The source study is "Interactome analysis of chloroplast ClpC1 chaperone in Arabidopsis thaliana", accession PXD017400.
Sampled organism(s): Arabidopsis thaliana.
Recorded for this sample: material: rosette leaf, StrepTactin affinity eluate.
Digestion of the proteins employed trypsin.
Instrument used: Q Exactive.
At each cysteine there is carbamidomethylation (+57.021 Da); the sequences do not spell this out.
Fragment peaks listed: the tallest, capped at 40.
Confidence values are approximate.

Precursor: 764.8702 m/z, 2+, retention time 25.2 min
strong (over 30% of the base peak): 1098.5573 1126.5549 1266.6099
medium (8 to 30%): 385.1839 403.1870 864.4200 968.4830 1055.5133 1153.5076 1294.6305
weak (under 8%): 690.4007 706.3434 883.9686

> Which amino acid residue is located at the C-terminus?
Aspartate, written D.

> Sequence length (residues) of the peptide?
Residue count: 14.

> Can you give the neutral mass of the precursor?
M = (m/z − 1.00728) × 2 = 1527.726 Da.

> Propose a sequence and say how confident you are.
* YVLTGRYDSAPATD | near certain

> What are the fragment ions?
- 403.19: y4
- 1153.51: y11
- 1266.61: y12
- 690.40: b6
- 968.48: b8
- 1055.51: b9
- 1126.55: b10
- 1294.63: b12
- 1098.56: a10

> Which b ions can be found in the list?
b6, b8, b9, b10 and b12.

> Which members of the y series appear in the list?
y4, y11 and y12.

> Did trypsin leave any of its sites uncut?
The number of missed sites is 1: after R6.

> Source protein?
Streptavidin (P22629, Streptomyces avidinii), residues 78 to 91.